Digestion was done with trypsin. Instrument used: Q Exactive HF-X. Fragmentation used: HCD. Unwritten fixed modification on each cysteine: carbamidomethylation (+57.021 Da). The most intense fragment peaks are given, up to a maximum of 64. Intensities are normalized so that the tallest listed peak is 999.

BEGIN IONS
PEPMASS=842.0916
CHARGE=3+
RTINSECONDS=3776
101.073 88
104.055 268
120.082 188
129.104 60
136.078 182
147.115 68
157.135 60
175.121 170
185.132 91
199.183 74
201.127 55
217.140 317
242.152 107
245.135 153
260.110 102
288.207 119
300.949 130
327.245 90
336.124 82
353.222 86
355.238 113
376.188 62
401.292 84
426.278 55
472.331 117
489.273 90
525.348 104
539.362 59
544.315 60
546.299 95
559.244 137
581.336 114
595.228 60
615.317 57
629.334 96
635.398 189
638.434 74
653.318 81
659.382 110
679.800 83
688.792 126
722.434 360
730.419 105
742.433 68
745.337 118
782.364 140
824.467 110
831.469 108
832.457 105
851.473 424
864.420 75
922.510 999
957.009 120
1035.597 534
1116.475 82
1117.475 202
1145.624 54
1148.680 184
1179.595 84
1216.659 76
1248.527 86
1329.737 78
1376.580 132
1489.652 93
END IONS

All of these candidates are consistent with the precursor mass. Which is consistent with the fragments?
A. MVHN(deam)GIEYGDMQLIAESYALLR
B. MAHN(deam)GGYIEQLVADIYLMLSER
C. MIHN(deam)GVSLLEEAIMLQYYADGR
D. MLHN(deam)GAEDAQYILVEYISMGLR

A, MVHN(deam)GIEYGDMQLIAESYALLR. The b and y ion matches total 19 for A, 1 for B, 3 for C and 3 for D.

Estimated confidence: strong
Fragment annotation:
m/z 101.073: imm Q
m/z 104.055: imm M
m/z 136.078: imm Y
m/z 157.135: IA-CO internal
m/z 175.121: y1
m/z 185.132: IA internal
m/z 242.152: QL internal
m/z 260.110: MQ internal
m/z 288.207: y2
m/z 336.124: YGD internal
m/z 355.238: QLI internal
m/z 401.292: y3
m/z 426.278: QLIA internal
m/z 472.331: y4
m/z 559.244: b10^2
m/z 635.398: y5
m/z 653.318: b6
m/z 688.792: b12^2
m/z 722.434: y6
m/z 745.337: b13^2
m/z 782.364: b7
m/z 851.473: y7
m/z 922.510: y8
m/z 1035.597: y9
m/z 1117.475: b10
m/z 1148.680: y10
m/z 1248.527: b11
m/z 1376.580: b12
m/z 1489.652: b13